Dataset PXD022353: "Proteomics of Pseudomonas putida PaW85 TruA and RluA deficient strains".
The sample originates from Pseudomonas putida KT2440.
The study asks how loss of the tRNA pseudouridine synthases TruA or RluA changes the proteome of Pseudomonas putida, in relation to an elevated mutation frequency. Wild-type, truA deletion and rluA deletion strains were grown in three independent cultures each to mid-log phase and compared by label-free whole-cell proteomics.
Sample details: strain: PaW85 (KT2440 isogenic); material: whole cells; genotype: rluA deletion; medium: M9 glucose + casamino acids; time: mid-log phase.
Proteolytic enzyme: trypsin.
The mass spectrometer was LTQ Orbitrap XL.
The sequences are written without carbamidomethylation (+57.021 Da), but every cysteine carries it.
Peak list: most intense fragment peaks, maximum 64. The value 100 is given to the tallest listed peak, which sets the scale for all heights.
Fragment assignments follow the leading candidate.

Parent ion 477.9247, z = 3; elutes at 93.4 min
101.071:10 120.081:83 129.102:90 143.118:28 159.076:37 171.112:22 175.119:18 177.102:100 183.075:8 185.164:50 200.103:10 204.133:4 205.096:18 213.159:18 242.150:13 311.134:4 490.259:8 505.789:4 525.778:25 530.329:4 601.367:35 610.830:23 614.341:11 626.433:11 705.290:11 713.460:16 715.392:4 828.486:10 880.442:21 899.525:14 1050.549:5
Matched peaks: y5 626.433; y6 713.460; y7 828.486; y8 899.525; y11 2+ 614.341; b2 205.096; y1-H2O 129.102; y9-NH3 2+ 505.789; a2 177.102; Q immonium 101.071; F immonium 120.081
First choice: GFEAQADSPILRK (90%)
PTMs: none; Monoisotopic mass: 1430.7518 Da; Error: +0.3 ppm; Backbone bonds with an ion: 5 of 12; Protein match: Conserved hypothetical TPR repeat protein (PP_0725, Q88PX3); Residues: 550-562; Order not shown by the fragments: G1-F2, E3-Q5, P9-K13